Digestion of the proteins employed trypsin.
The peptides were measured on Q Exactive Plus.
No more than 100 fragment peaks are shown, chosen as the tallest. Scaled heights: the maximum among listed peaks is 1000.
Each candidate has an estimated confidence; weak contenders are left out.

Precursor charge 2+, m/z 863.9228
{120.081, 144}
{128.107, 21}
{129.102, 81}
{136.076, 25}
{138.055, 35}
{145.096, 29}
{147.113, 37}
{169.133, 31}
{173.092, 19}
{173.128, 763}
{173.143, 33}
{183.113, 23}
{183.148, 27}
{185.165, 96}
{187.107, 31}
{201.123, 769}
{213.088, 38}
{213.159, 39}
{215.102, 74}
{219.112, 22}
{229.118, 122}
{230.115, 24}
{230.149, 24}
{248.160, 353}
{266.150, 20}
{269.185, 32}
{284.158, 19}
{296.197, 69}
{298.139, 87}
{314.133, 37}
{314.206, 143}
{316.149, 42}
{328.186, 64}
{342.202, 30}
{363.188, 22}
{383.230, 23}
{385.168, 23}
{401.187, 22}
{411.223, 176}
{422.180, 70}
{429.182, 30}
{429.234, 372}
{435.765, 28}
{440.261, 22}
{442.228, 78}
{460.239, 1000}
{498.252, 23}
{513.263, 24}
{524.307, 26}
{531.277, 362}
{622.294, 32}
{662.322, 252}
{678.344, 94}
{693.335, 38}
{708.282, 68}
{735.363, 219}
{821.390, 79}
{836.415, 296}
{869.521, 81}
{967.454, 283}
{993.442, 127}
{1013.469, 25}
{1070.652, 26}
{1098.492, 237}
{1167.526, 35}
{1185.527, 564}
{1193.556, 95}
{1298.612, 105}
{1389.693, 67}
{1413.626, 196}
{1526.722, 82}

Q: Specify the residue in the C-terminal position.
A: Lysine, i.e. K.

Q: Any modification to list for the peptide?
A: Negative.

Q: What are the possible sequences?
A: SILDISMMTGFAPDTK (99%)

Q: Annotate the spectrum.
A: 120.081 is F immonium, 129.102 is y1-H2O, 147.113 is y1, 173.128 is a2, 183.113 is b2-H2O, 201.123 is b2, 213.088 is int. PD, 219.112 is int. FA, 229.118 is int. LD, 230.149 is y2-H2O, 248.160 is y2, 296.197 is b3-H2O, 298.139 is int. DIS-H2O, 314.133 is int. PDT, 314.206 is b3, 316.149 is int. DIS, 342.202 is int. ILD, 363.188 is y3, 385.168 is int. APDT, 411.223 is b4-H2O, 429.234 is b4, 442.228 is y4-H2O, 460.239 is y4, 513.263 is y5-H2O, 524.307 is b5-H2O, 531.277 is y5, 678.344 is y6, 735.363 is y7, 836.415 is y8, 967.454 is y9, 1098.492 is y10, 1167.526 is y11-H2O, 1185.527 is y11, 1298.612 is y12, 1413.626 is y13, 1526.722 is y14

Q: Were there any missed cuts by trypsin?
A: None were missed.